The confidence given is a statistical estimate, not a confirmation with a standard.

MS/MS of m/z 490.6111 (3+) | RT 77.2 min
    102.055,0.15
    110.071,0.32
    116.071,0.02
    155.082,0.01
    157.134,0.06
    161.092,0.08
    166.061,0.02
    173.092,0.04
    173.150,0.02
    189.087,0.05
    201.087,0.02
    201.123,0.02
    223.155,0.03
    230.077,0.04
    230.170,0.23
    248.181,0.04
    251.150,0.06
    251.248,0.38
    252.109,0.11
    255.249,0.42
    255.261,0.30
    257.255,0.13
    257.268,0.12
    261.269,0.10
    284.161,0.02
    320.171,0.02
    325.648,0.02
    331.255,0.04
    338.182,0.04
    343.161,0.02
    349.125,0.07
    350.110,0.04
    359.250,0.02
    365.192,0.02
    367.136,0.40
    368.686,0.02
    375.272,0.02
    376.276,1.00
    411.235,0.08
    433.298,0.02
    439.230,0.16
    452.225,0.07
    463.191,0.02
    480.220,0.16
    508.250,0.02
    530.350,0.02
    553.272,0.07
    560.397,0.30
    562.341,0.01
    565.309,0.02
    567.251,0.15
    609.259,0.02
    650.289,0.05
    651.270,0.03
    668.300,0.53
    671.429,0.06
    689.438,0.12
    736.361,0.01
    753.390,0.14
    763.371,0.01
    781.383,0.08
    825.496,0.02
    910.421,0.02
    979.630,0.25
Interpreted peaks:
* 376.276 = y1
* 560.397 = y3
* 689.438 = y4
* 189.087 = b2
* 439.230 = b4
* 553.272 = b5
* 668.300 = b6
* 781.383 = b7
* 910.421 = b8
* 359.250 = y1-NH3
* 671.429 = y4-H2O
* 284.161 = b3-H2O
* 650.289 = b6-H2O
* 651.270 = b6-NH3
* 325.648 = b6-H2O^2+
* 763.371 = b7-H2O
* 161.092 = a2
* 411.235 = a4
* 753.390 = a7
* 173.092 = int. EA-CO
* 201.087 = int. EA
* 201.123 = int. SI
* 223.155 = int. IH-CO
* 230.077 = int. ND
* 251.150 = int. IH
* 252.109 = int. HN
* 320.171 = int. SIH-H2O
* 338.182 = int. SIH
* 343.161 = int. NDI
* 365.192 = int. IHN
* 367.136 = int. HND
* 452.225 = int. SIHN
* 480.220 = int. IHND
* 102.055 = imm E
* 110.071 = imm H
* 230.170 = whole tag
Call: TSIHNDIEALK(+229.16) [firm, 99%]
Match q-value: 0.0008
From protein: Apolipoprotein A-Ib (A0A3Q2D4Y7)
Position in protein: 104-114
Species: Cyprinodon variegatus
Measured neutral mass: 1468.811 Da
Residues whose order the peaks leave open: T1-S2, I3-H4, A9-L10

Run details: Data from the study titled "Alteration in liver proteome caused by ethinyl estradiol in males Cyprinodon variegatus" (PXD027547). The sample was taken from Cyprinodon variegatus. The sample: run type: fraction series; material: liver; sex: male; TMT mix: 5 ethinyl estradiol 100 ng/L pools and 5 solvent control (DMSO) pools; time: 7 days exposure. The digest was prepared with trypsin. MS used: LTQ Orbitrap Elite.